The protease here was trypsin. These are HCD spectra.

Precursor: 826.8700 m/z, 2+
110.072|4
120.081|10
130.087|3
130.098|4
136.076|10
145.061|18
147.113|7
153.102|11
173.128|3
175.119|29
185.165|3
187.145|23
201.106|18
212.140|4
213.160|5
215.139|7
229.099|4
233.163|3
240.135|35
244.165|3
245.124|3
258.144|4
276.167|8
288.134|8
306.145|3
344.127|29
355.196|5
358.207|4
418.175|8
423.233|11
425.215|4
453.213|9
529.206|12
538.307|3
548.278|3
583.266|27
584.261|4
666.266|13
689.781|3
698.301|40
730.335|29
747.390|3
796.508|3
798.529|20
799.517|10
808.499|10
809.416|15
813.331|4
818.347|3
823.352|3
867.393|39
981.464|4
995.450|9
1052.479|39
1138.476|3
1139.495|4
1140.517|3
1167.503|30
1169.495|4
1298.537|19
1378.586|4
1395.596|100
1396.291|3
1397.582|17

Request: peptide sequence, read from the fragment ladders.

The precursor has m/z 826.8700 and charge 2+, which gives a neutral mass of 1651.725 Da.

y ladder, starting at 19.018 for water plus a proton, read from the C-terminus:
y1 175.119: +156.101 = R
y2 276.167: +101.048 = T
y3 423.233: +147.066 = F
y4 583.266: +160.033 = C(+57.02)
y5 730.335: +147.069 = F
y6 867.393: +137.058 = H
y7 995.450: +128.057 = Q
y8 1052.479: +57.029 = G
y9 1167.503: +115.024 = D
y10 1298.537: +131.034 = M
y11 1395.596: +97.059 = P
Remaining mass between the last y ion and MH+: 257.14 = a gap consistent with E + K, or R + T

Starting from a proton (1.007), the b series reads from the N-terminus:
b ion 145.061: +144.054 = a gap consistent with G + S
b ion 258.144: +113.083 = L/I
b ion 355.196: +97.052 = P

Putting the steps together: <144.054>LPMDGQHFC(cam)FTR. This is not a full sequence. I and L are not distinguished.

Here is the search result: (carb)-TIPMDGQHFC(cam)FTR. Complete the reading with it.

144.054 Da is (carb)-T, whose residues add up to 144.053.
Peptide mass: 1651.724 Da (calculated).

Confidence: very strong, 99%
Annotation:
1395.596: y11
698.301: y11^2+
1052.479: y8
867.393: y6
240.135: b2-H2O
1167.503: y9
344.127: internal PMD
730.335: y5
175.119: y1
583.266: y4
1298.537: y10
145.061: b1
201.106: internal PM-CO
666.266: internal PMDGQH
529.206: internal PMDGQ
423.233: y3
120.081: F immonium
995.450: y7
276.167: y2
355.196: b3
584.261: y9^2+
229.099: internal PM
258.144: b2
110.072: H immonium
689.781: y11-NH3^2+
818.347: p-NH3^2+